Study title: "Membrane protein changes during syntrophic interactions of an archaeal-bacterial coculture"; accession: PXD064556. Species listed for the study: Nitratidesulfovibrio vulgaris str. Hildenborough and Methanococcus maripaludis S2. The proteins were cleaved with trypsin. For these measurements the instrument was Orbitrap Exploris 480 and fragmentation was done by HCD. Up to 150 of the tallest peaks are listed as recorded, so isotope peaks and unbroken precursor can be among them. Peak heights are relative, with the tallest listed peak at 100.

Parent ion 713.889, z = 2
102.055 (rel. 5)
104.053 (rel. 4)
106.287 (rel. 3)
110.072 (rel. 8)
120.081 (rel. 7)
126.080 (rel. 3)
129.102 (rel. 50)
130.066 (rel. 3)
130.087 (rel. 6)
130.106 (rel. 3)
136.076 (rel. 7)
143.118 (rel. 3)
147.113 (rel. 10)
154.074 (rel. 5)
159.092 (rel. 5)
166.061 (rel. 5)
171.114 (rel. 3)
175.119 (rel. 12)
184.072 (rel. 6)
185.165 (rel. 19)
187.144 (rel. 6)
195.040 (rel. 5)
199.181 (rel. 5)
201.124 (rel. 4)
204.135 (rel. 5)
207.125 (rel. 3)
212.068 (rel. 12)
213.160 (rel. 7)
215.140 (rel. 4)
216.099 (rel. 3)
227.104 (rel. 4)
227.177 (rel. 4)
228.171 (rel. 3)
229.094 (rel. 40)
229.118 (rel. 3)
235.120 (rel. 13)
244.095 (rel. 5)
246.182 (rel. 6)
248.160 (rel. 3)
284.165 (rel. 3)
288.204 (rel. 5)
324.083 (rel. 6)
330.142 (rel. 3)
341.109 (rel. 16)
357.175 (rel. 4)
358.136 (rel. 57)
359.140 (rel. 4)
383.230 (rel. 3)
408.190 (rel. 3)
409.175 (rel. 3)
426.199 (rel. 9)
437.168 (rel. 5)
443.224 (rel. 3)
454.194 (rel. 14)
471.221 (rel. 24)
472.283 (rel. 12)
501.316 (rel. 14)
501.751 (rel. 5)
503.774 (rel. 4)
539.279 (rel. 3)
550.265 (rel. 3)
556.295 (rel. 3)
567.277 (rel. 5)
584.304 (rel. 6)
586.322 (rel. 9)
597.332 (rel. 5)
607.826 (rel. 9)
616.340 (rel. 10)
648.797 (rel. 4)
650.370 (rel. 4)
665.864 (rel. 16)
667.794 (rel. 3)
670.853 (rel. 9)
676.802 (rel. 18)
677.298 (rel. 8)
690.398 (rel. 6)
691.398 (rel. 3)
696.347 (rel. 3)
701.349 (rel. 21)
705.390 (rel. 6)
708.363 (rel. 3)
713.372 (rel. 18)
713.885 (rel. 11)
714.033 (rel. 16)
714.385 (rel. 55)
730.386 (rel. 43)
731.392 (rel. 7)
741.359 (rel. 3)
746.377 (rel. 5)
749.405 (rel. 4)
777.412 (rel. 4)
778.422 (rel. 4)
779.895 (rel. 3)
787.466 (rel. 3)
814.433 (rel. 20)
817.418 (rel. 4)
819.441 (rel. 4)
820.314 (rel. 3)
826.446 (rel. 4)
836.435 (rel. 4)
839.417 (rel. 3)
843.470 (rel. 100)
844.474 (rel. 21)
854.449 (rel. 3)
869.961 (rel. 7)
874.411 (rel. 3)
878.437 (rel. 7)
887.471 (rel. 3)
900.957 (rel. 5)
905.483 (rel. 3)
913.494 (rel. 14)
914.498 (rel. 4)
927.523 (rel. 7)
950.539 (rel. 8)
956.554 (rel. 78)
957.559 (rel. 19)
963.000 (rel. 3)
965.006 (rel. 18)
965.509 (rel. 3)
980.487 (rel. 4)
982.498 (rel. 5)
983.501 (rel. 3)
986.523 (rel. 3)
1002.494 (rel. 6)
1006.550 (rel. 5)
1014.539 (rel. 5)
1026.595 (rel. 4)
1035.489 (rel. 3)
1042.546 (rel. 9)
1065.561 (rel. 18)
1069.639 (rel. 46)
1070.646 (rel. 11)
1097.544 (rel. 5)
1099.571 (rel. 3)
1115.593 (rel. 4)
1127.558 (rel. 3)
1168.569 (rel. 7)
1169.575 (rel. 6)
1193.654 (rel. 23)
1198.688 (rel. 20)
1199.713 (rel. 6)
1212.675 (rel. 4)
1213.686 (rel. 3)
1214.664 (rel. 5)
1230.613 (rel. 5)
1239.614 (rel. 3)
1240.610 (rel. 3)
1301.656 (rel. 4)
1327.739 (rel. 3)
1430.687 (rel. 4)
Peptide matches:
  NNELILNDNVIR: more likely than not
  NNELILNDNVLR: less likely
The I/L forms fit the peaks equally well.
Measured neutral mass: 1425.763 Da
Annotation (best match): 102.06: Imm-E, 175.12: y_1, 199.18: int(LI-CO), 212.07: b_2-NH3, 216.10: int(NE-CO), 227.18: int(LI), 229.09: b_2, 244.10: int(NE), 288.20: y_2, 330.14: a_3, 341.11: b_3-NH3, 357.18: int(NEL), 358.14: b_3, 359.14: b_3 13C, 443.22: a_4, 454.19: b_4-NH3, 471.22: b_4, 501.32: y_4, 567.28: b_5-NH3, 584.30: b_5, 616.34: y_5, 713.89: p++, 730.39: y_6, 731.39: y_6 13C, 826.45: y_7-NH3, 843.47: y_7, 844.47: y_7 13C, 956.55: y_8, 957.56: y_8 13C, 1069.64: y_9, 1070.65: y_9 13C, 1198.69: y_10
Apparently also in the isolation window: IVKELKEAGMDLIDNPEVK [z=3] - 147.11: y_1, 213.16: b_2, 246.18: y_2, 586.32: y_5, 701.35: y_6, 814.43: y_7, 927.52: y_8, 1042.55: y_9, 1230.61: y_11, 1327.74: b_12, 1430.69: y_13